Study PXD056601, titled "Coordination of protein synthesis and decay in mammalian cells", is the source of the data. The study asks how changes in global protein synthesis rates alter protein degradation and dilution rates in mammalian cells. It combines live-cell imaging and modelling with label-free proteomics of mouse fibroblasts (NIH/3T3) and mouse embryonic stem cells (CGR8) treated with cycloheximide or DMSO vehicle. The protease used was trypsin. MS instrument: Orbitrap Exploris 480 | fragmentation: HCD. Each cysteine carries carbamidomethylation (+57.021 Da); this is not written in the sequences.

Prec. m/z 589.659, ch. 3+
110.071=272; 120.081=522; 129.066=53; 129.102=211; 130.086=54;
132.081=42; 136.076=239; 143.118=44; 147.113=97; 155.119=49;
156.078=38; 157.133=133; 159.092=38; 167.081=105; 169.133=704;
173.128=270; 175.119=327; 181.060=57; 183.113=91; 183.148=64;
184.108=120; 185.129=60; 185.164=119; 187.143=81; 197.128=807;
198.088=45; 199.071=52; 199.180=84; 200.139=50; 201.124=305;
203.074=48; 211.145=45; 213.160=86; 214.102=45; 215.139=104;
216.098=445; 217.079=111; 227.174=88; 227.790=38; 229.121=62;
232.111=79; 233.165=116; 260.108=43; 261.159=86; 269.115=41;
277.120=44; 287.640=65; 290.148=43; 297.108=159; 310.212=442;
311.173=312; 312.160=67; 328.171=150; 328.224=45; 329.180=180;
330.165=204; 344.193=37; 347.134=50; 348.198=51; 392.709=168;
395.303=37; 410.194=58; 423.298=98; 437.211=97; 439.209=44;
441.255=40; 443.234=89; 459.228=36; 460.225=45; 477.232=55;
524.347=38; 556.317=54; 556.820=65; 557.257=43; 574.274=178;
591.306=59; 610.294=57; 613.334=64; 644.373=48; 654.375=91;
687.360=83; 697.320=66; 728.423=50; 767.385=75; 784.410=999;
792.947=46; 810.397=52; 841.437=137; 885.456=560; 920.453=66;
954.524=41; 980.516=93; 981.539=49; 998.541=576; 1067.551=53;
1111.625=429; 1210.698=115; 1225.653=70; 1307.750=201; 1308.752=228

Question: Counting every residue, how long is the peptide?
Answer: Residues: 15.

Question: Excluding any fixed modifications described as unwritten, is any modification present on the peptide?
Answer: Negative.

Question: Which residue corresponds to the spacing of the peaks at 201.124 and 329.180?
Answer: A residue mass of 128.059, that of glutamine (Q), matches the observed gap of 128.056.

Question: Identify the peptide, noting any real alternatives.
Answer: ISQMPVILTPLHFDR (confidence 99%)

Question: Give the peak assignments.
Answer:
110.071,imm. H
120.081,imm. F
169.133,internal PV-CO
173.128,a2
175.119,y1
183.113,b2-H2O
183.148,internal PL-CO
185.164,internal VI-CO
187.143,internal LT-CO
197.128,internal PV
198.088,internal SQ-H2O
199.180,internal IL-CO
201.124,b2
211.145,internal PL
213.160,internal VI
215.139,internal LT
216.098,internal SQ
227.174,internal IL
232.111,internal QM-CO
260.108,internal QM
287.640,y4^2
290.148,y2
310.212,internal PVI
311.173,b3-H2O
312.160,b3-NH3
328.171,internal MPV
328.224,internal ILT
329.180,b3
392.709,y6^2
423.298,internal PVIL
437.211,y3
441.255,internal MPVI
443.234,y7^2
460.225,b4
524.347,internal PVILT
556.317,y9^2
556.820,y9^2 13C
574.274,y4
654.375,y11^2
687.360,y5
767.385,y6-NH3
784.410,y6
885.456,y7
998.541,y8
1111.625,y9
1210.698,y10
1307.750,y11
1308.752,y11 13C

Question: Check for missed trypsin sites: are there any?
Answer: No site was missed.

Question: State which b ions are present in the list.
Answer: b2, b3 and b4.

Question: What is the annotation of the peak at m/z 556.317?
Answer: At m/z 556.317: y9^2, corresponding to the last 9 residues (ILTPLHFDR), charge 2+.

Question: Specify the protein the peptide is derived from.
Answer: GMP synthase [glutamine-hydrolyzing] (Gmps, Q3THK7), residues 608 to 622.